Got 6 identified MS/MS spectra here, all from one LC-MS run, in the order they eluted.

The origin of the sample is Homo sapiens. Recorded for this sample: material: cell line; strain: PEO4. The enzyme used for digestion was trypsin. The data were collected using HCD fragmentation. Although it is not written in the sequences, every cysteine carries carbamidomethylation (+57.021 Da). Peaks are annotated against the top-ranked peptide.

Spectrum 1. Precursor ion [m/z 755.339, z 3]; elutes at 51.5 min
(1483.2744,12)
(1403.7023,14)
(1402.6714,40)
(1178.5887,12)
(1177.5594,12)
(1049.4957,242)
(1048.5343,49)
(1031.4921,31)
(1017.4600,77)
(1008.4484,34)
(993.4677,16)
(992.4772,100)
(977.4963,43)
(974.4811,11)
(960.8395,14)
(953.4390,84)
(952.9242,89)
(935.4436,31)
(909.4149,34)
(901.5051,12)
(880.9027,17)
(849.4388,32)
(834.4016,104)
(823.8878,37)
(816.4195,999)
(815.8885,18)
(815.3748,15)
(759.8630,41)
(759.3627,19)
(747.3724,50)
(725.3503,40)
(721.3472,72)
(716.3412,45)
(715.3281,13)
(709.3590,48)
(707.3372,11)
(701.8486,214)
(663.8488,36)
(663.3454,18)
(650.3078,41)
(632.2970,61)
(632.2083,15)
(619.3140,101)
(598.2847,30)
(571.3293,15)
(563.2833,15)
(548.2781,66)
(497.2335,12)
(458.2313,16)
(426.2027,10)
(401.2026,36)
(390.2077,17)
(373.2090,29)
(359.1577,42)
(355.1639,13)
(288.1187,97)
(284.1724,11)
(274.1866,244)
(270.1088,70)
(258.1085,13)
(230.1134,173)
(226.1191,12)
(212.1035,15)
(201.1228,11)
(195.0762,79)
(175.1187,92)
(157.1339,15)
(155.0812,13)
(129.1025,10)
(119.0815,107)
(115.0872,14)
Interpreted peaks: 175.12: y1+, 563.28: y5+, 650.31: y6+, 721.35: y7+, 849.44: y8+, 977.50: y9+, 1048.53: y10+, 1402.67: y13+, 701.85: y13++, 759.36: y14++, 880.90: y16++, 909.41: y17++, 952.92: y18++, 1017.46: y19++, 230.11: b2+, 359.16: b3+, 458.23: y4-H2O+, 632.30: y6-H2O+, 1008.45: y19-H2O++, 212.10: b2-H2O+, 759.86: y14++ M+1
Possible peptides:
#1 TQESGDQDPQEAQKASSATER via the M+1 peak: fairly high, 90%
PTMs: none | Intensity explained: 28% | Protein: Ladinin-1 (LAD1, O00515) | Measured neutral mass: 2262.995 Da (M+1 peak)

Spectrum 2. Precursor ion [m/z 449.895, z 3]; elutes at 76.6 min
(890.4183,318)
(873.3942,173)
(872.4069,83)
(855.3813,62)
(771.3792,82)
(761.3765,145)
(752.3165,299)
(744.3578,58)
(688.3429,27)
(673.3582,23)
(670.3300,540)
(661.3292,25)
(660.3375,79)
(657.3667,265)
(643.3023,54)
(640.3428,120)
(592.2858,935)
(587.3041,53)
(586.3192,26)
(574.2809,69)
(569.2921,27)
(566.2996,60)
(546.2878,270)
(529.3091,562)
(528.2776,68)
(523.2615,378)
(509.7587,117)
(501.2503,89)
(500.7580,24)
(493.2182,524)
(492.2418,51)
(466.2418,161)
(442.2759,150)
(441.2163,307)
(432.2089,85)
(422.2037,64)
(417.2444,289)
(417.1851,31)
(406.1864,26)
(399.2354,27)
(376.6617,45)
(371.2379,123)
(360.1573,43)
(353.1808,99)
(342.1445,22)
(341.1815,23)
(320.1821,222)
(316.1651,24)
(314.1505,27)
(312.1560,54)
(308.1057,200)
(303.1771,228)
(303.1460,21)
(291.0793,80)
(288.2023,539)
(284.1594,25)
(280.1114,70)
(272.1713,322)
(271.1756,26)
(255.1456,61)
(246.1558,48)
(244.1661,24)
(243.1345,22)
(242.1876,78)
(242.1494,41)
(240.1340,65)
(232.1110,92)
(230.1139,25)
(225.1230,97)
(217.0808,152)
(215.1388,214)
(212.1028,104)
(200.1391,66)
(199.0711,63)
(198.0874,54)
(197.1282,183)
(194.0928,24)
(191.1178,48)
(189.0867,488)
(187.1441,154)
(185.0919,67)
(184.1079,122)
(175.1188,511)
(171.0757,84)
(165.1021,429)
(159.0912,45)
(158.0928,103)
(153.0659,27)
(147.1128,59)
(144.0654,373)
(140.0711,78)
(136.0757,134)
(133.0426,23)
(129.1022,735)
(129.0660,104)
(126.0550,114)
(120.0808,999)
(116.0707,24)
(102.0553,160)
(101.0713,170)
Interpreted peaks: 175.12: y1+, 288.20: y2+, 417.24: y3+, 546.29: y4+, 660.34: y5+, 761.38: y6+, 890.42: y7+, 509.76: y8++, 566.30: y9++, 217.08: b2+, 587.30: b5+, 688.34: b6+, 158.09: y1-NH3+, 271.18: y2-NH3+, 399.24: y3-H2O+, 528.28: y4-H2O+, 643.30: y5-NH3+, 744.36: y6-NH3+, 872.41: y7-H2O+, 873.39: y7-NH3+, 500.76: y8-H2O++, 501.25: y8-NH3++, 199.07: b2-H2O+, 312.16: b3-H2O+, 569.29: b5-H2O+, 670.33: b6-H2O+, 189.09: a2+, 102.06: E immonium
Possible peptides:
#1 DTLKETNEELR: high, 99%
PTMs: none | Intensity explained: 30% | Protein: Protein Hook homolog 1 (HOOK1, Q9UJC3) | Measured neutral mass: 1346.663 Da

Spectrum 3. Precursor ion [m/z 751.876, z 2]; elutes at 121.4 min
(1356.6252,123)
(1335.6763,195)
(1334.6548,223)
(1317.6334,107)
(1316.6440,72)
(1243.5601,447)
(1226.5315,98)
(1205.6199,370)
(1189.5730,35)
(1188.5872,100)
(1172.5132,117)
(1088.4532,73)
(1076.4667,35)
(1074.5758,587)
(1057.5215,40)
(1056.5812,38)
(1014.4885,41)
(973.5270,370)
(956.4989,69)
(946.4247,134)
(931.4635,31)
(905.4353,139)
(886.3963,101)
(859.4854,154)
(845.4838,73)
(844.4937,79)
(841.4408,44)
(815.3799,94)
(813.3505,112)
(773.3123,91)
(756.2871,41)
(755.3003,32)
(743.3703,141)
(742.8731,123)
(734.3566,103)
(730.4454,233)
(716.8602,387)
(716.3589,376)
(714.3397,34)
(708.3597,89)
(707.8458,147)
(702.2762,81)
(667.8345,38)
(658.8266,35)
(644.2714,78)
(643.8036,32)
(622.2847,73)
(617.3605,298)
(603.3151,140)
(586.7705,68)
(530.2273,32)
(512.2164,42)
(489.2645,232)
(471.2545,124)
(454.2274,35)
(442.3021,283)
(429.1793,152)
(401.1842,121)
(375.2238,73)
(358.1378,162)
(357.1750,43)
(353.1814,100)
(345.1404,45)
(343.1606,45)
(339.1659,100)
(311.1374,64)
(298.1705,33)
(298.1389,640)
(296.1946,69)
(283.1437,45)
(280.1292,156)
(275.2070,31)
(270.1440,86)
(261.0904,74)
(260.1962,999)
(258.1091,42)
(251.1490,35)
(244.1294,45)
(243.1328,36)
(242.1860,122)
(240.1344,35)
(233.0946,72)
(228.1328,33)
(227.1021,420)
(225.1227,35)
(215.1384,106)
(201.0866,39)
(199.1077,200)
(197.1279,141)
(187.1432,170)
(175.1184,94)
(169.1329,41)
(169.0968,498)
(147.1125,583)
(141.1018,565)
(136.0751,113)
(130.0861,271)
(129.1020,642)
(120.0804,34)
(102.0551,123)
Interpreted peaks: 147.11: y1+, 260.20: y2+, 375.22: y3+, 489.26: y4+, 617.36: y5+, 730.45: y6+, 859.49: y7+, 973.53: y8+, 1074.58: y9+, 1205.62: y10+, 603.32: y10++, 1334.65: y11+, 667.83: y11++, 716.36: y12++, 169.10: b2+, 298.14: b3+, 429.18: b4+, 530.23: b5+, 644.27: b6+, 773.31: b7+, 886.40: b8+, 1014.49: b9+, 1243.56: b11+, 622.28: b11++, 129.10: y1-H2O+, 130.09: y1-NH3+, 242.19: y2-H2O+, 471.25: y4-H2O+, 956.50: y8-NH3+, 1188.59: y10-NH3+, 1316.64: y11-H2O+, 1317.63: y11-NH3+, 658.83: y11-H2O++, 707.85: y12-NH3++, 280.13: b3-H2O+, 512.22: b5-H2O+, 755.30: b7-H2O+, 756.29: b7-NH3+, 1226.53: b11-NH3+, 141.10: a2+, 270.14: a3+, 401.18: a4+, 742.87: precursor-H2O++, 743.37: precursor-NH3++, 199.11: int PE-CO, 215.14: int EL-CO, 225.12: int EL-H2O, 227.10: int PE, 233.09: int MT, 243.13: int EL, 261.09: int EM, 339.17: int NEL-H2O, 343.16: int NDL, 345.14: int TNE, 357.18: int NEL, 702.28: int PEMTNE, 102.06: E immonium, 716.86: y12++ M+1
Possible peptides:
#1 APEMTNELKNDLK: high, 99%
PTMs: none | Intensity explained: 78% | Protein: Deoxynucleotidyltransferase terminal-interacting protein 2 (DNTTIP2, Q5QJE6) | Measured neutral mass: 1501.737 Da

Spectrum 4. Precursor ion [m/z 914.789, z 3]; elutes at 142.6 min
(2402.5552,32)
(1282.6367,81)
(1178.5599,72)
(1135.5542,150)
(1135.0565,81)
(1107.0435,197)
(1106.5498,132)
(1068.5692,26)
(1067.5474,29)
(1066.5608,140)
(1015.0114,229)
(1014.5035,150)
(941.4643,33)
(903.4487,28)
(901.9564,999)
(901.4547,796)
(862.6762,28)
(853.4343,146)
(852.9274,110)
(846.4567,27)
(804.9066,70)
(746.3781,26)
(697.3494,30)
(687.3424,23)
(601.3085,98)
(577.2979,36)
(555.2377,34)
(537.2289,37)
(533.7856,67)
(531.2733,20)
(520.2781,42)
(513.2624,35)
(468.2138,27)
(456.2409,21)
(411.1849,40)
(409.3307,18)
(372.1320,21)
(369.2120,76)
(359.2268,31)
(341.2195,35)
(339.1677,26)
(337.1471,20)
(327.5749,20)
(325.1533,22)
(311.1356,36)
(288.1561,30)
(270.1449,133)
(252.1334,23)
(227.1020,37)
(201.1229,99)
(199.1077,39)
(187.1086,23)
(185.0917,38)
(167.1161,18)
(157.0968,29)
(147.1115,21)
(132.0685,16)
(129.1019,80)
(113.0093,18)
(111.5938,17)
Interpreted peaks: 687.34: y7+, 1066.56: y11+, 533.79: y11++, 577.30: y12++, 1282.64: y13+, 852.93: y17++, 901.45: y18++, 1014.50: y20++, 1106.55: y22++, 1135.06: y23++, 1178.56: y24++, 201.12: b2+, 288.16: b3+, 531.27: b6+, 941.46: b10+, 1135.55: b12+, 270.14: b3-H2O+, 369.21: b4-H2O+, 456.24: b5-H2O+, 513.26: b6-H2O+, 697.35: b8-H2O+, 157.10: int PS-CO, 185.09: int PS, 187.11: int SV, 199.11: int PE-CO, 227.10: int PE, 252.13: int PGP, 339.17: int GPSP, 411.18: int PSPE, 520.28: int PPPLD, 853.43: y17++ M+1, 901.96: y18++ M+1, 1015.01: y20++ M+1, 1107.04: y22++ M+1
Possible peptides:
#1 LSSVSGPSPEPPPLDESPGPKEGATGPR: fairly high, 90%
PTMs: none | Intensity explained: 83% | Protein: Caskin-2 (CASKIN2, Q8WXE0) | Measured neutral mass: 2741.345 Da

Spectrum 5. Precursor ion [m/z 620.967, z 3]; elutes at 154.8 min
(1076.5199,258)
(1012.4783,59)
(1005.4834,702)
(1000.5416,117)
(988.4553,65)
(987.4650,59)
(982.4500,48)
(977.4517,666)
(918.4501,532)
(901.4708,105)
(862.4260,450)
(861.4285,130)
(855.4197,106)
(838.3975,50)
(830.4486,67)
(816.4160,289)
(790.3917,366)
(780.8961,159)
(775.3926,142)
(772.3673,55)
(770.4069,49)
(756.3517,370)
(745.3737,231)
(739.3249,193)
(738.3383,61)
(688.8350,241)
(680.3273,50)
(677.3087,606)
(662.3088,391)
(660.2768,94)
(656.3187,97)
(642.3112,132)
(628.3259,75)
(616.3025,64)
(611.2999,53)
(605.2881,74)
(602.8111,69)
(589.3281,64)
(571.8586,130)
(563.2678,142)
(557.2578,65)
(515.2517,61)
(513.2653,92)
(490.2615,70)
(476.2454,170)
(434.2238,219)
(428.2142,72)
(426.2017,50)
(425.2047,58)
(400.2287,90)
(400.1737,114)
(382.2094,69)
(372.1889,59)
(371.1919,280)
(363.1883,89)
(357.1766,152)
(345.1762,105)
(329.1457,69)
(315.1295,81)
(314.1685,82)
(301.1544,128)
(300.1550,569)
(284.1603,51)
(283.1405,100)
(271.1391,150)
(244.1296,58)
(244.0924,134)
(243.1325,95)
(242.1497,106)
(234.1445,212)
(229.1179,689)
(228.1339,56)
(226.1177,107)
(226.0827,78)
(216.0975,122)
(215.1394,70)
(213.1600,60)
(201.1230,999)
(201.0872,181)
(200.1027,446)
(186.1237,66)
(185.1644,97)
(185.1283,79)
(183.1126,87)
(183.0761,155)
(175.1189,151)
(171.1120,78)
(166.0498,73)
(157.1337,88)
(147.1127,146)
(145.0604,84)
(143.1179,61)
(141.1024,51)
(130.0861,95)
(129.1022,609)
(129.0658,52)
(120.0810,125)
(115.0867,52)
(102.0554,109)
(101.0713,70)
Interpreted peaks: 147.11: y1+, 234.14: y2+, 363.19: y3+, 434.22: y4+, 563.27: y5+, 677.31: y6+, 790.39: y7+, 861.43: y8+, 918.45: y9+, 1005.48: y10+, 200.10: b2+, 271.14: b3+, 513.27: b5+, 642.31: b6+, 756.35: b7+, 855.42: b8+, 129.10: y1-H2O+, 130.09: y1-NH3+, 345.18: y3-H2O+, 660.28: y6-NH3+, 987.47: y10-H2O+, 988.46: y10-NH3+, 183.08: b2-NH3+, 738.34: b7-H2O+, 739.32: b7-NH3+, 838.40: b8-NH3+, 982.45: b10-NH3+, 216.10: int SGA, 226.12: int VSG-H2O, 242.15: int GAL, 244.13: int VSG, 314.17: int AEL, 315.13: int NEA, 329.15: int QAE, 357.18: int LEN, 428.21: int ALNE, 101.07: Q immonium, 102.06: E immonium, 862.43: y8+ M+1
Possible peptides:
#1 AQAELENVSGALNEAESK via the M+1 peak: fairly high, 90%
PTMs: none | Intensity explained: 45% | Protein: Myosin-14 (MYH14, Q7Z406) | Measured neutral mass: 1859.879 Da (M+1 peak)

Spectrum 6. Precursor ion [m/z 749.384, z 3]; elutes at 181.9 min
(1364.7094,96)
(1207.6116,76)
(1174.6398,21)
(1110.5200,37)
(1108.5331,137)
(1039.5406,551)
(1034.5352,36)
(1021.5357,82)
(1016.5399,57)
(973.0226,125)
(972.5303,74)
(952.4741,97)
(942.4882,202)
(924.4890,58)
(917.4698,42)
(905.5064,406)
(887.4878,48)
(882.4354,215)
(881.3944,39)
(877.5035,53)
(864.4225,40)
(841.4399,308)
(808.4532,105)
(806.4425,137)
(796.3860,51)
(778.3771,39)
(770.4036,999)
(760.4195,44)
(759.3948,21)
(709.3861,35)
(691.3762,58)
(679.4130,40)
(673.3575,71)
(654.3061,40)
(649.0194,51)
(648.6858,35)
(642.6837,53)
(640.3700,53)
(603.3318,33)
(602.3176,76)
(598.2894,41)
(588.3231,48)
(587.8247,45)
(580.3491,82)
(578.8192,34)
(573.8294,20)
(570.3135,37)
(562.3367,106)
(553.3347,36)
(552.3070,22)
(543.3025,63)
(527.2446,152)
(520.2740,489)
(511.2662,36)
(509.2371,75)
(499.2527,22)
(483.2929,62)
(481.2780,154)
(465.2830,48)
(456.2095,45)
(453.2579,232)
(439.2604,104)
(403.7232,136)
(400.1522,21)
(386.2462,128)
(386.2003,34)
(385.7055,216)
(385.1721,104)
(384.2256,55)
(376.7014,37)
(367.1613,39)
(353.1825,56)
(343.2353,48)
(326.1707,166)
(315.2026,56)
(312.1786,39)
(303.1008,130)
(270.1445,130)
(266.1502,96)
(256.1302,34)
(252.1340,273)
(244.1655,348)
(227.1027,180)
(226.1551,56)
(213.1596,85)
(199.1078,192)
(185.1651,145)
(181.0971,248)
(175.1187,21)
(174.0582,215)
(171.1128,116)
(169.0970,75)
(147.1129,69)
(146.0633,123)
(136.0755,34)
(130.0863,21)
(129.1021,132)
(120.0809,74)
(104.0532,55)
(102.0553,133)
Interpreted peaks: 147.11: y1+, 244.17: y2+, 315.20: y3+, 602.32: y6+, 673.36: y7+, 770.40: y8+, 385.71: y8++, 841.44: y9+, 942.49: y10+, 1039.54: y11+, 520.27: y11++, 1364.71: y14+, 972.53: y20++, 648.69: y20+++, 174.06: b1+, 303.10: b2+, 400.15: b3+, 882.44: b8+, 1108.53: b10+, 1207.61: b11+, 129.10: y1-H2O+, 130.09: y1-NH3+, 226.16: y2-H2O+, 376.70: y8-H2O++, 1021.54: y11-H2O+, 511.27: y11-H2O++, 864.42: b8-H2O+, 146.06: a1+, 169.10: int PA, 171.11: int PT-CO, 181.10: int PT-H2O, 199.11: int PT, 227.10: int EP, 252.13: int PTA-H2O, 256.13: int PAS, 266.15: int PPA, 270.14: int PTA, 326.17: int VPE, 353.18: int PPAS, 384.23: int PASK, 385.17: int PATD, 456.21: int PATDA, 481.28: int PPASK, 483.29: int PASKV, 527.24: int PATDAA, 580.35: int PPASKV, 102.06: E immonium, 104.05: M immonium, 649.02: y20+++ M+1
Possible peptides:
#1 [Acetyl]-MEPPASKVPEVPTAPATDAAPK: high, 99%
PTMs: acetylation on the N-terminus | Intensity explained: 68% | Protein: Septin-9 (SEPTIN9, Q9UHD8) | Measured neutral mass: 2245.130 Da